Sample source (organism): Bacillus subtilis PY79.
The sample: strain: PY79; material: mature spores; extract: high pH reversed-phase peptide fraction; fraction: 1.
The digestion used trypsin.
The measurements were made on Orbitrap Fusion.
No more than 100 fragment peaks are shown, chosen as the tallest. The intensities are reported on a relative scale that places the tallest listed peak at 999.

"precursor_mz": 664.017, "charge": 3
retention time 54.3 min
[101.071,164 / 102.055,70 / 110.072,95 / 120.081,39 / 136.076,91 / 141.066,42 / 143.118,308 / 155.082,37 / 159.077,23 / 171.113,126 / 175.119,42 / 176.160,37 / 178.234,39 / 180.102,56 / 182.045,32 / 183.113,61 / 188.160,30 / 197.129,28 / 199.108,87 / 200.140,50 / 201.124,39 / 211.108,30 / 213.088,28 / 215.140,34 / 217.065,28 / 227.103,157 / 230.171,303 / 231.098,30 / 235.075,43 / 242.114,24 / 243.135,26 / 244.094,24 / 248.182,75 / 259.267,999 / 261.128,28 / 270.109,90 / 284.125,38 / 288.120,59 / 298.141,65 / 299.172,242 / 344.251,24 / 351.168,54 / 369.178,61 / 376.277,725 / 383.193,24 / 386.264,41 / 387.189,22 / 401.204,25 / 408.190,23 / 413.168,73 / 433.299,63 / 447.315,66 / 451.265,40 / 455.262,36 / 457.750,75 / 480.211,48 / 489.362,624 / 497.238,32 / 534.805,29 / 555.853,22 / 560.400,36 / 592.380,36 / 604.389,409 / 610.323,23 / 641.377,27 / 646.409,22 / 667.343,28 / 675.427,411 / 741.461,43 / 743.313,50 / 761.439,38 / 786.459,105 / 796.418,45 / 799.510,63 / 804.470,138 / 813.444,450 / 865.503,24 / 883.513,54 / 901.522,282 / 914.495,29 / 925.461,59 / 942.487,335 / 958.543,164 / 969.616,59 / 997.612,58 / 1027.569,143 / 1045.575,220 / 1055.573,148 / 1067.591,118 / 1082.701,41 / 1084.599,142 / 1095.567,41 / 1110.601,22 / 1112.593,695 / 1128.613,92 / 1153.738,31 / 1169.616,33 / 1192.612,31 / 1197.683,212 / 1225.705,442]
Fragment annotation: 376.28 = y1, 489.36 = y2, 604.39 = y3, 675.43 = y4, 804.47 = y5, 901.52 = y6, 451.27 = y6++, 958.54 = y7, 1045.58 = y8, 1192.61 = y9, 171.11 = b2, 299.17 = b3, 455.26 = b5, 786.46 = y5-H2O, 883.51 = y6-H2O, 1027.57 = y8-H2O, 1128.61 = y9-CH4SO, 667.34 = b7-H2O, 143.12 = a2, 242.11 = internal SGP, 270.11 = internal GTE-H2O, 284.13 = internal GPE, 288.12 = internal GTE, 298.14 = internal PEA, 387.19 = internal VGTE, 401.20 = internal GTEI, 413.17 = internal PEAD, 101.07 = Q immonium, 102.06 = E immonium, 230.17 = intact tag
Candidate sequences:
1) GIQVGTEIM(ox)SGPEADIK(tmt), probability 99%
PTMs: oxidation on M9 and a TMT 6/10/11-plex tag on K17
Theoretical neutral mass: 1989.0291 Da
Intensity explained: 45%
Taxon: Bacillus subtilis
Observed mass: 1989.029 Da
Residues whose order the peaks leave open: G1-I2, V4-G5, T6-I8